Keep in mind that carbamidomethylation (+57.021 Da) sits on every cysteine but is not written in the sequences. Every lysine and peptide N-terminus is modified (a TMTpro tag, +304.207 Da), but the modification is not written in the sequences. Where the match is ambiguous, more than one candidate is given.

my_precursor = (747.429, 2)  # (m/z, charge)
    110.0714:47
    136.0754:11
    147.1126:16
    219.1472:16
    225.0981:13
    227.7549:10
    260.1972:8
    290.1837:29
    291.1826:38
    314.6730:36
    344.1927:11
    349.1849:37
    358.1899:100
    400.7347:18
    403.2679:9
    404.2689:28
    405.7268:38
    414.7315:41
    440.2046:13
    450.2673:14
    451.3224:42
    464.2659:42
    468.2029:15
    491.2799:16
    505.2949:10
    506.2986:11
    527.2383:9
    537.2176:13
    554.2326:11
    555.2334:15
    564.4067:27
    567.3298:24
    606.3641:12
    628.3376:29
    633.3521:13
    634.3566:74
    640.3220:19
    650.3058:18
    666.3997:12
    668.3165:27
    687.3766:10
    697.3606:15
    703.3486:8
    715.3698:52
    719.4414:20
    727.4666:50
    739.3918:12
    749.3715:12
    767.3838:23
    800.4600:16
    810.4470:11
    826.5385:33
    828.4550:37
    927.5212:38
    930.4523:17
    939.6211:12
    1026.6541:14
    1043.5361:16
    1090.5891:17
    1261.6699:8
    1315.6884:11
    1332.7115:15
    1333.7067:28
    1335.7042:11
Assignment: EAFDYIK
Probability correct: 75%
Fragment annotation: 136.0754 is imm. Y; 451.3224 is y1; 505.2949 is b2; 564.4067 is y2; 634.3566 is b3-18; 727.4666 is y3; 739.3918 is a4; 749.3715 is b4-18; 767.3838 is b4; 930.4523 is b5; 1043.5361 is b6

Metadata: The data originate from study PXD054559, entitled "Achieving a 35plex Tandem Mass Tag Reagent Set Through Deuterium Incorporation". This one is from Homo sapiens. The sample: material: cells. The peptides come from proteins digested with trypsin. Fragmentation type: HCD.